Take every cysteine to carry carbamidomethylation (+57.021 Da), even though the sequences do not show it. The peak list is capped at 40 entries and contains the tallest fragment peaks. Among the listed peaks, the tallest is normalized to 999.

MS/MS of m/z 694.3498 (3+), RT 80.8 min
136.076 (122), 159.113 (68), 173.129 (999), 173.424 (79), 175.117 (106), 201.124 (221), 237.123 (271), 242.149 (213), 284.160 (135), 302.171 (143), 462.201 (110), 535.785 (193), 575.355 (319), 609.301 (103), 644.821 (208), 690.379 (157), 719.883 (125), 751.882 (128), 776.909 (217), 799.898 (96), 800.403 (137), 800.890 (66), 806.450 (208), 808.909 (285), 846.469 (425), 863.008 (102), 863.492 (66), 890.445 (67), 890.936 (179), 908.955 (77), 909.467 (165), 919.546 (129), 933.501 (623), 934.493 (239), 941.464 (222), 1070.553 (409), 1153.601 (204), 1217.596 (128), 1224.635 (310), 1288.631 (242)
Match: SLTYNTIAM(ox)HSGVDTSVLR
P(correct): 0.99
Formula: C88H145N25O31S
Precursor error: +0.8 ppm
Backbone bonds with an ion: 12 of 18
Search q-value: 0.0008
Source protein: Sestrin-2 (SESN2, P58004)
Taxon: Homo sapiens
Order not shown by the fragments: S1-L2, T6-I7, G12-V13, T15-L18
Fragment ions: 136.08 is immonium Y, 173.13 is a2, 175.12 is y1, 201.12 is b2, 284.16 is b3-H2O, 302.17 is b3, 535.79 is y10++, 575.36 is y5, 609.30 is y11++, 644.82 is y12++, 690.38 is y6, 719.88 is y14-CH4SO++, 751.88 is y14++, 776.91 is y15-CH4SO++, 799.90 is y15-H2O++, 800.40 is y15-H2O++ M+1, 808.91 is y15++, 846.47 is y8, 890.45 is y16++, 933.50 is y9, 1070.55 is y10, 1153.60 is y11-CH4SO, 1217.60 is y11, 1224.64 is y12-CH4SO, 1288.63 is y12

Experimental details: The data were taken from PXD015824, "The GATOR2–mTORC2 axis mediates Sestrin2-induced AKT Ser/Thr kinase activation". This one is from Homo sapiens. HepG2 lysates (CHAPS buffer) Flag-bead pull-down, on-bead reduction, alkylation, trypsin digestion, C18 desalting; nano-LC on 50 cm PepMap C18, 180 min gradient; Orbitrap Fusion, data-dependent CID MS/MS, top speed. Recorded for this sample: strain: HepG2; material: cell lysate; extract: anti-Flag pull-down; time: 24 h after adenovirus. Digested with trypsin. The measurements used Orbitrap Fusion as the mass spectrometer and HCD for fragmentation.